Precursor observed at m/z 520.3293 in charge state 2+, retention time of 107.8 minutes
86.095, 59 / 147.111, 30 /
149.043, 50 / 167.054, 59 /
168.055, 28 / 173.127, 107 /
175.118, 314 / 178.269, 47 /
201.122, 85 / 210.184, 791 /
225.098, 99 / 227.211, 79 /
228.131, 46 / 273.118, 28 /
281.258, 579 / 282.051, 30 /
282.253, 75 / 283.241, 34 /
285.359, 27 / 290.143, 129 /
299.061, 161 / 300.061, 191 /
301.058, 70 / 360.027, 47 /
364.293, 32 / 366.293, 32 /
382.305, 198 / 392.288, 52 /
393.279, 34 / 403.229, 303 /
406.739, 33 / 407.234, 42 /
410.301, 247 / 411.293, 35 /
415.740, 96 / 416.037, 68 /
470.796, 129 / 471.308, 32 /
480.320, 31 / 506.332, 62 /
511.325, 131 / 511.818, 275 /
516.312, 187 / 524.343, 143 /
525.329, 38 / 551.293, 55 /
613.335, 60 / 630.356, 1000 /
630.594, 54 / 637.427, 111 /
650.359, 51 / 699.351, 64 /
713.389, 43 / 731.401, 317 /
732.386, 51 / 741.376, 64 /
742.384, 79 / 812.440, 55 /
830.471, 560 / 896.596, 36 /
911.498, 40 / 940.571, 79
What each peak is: 175.118 [y1], 290.143 [y2], 403.229 [y3], 516.312 [y4], 524.343 [b5], 637.427 [b6], 273.118 [y2-NH3], 506.332 [b5-H2O], 511.325 [precursor-H2O^2+], 511.818 [precursor-NH3^2+], 86.095 [immonium L/I]
Assignment: TPVLLILDR
Conf.: 95%
Not ruled out: none found
Modifications: none
Calculated mass: 1038.6437 Da
Mass error: +0.3 ppm
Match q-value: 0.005

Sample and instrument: Yeast (Saccharomyces cerevisiae) strains expressing HA-tagged Tom40 or a Tom40-18 variant were compared with a pdr5-deletion strain carrying the empty p426-ADH vector, four replicates each. The design likely probes proteins associated with the mitochondrial outer membrane translocase Tom40. Sample details: organism: Saccharomyces cerevisiae. The peptides result from digestion with trypsin. Fragmentation: HCD.